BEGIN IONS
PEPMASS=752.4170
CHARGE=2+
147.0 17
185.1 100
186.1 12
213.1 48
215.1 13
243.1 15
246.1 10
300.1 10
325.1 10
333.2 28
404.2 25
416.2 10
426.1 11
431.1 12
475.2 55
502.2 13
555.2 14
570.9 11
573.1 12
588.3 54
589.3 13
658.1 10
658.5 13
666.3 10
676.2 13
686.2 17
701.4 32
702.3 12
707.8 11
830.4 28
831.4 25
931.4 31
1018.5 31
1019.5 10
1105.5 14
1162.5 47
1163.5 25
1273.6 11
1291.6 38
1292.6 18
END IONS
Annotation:
y1: 147.0
y2: 246.1
y3: 333.2
y4: 404.2
y5: 475.2
y6: 588.3
y7: 701.4
y8: 830.4
y8++: 416.2
y9: 931.4
y10: 1018.5
y11: 1105.5
y12: 1162.5
y13: 1291.6
b2: 213.1
b6: 573.1
y13-H2O: 1273.6
b3-NH3: 325.1
b6-H2O: 555.2
a2: 185.1
y6 isotope: 589.3
y7 isotope: 702.3
y10 isotope: 1019.5
y12 isotope: 1163.5
y13 isotope: 1292.6
Best candidate: VLEGSSTEILAASVK, almost certain
Chemical formula: C65H114N16O24
Theoretical neutral mass: 1502.8192 Da
Matched intensity: 78%
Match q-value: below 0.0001
Protein match: Transaldolase (Tery_0519, Q118V2)
Neutral mass: 1502.819 Da
Order not shown by the fragments: V1-L2

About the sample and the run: Species sampled: Trichodesmium erythraeum IMS101. Sample details: strain: IMS101. For digestion, trypsin was used. Which instrument? Orbitrap Fusion. Low-resolution MS/MS; allow 0.5 m/z on fragment masses.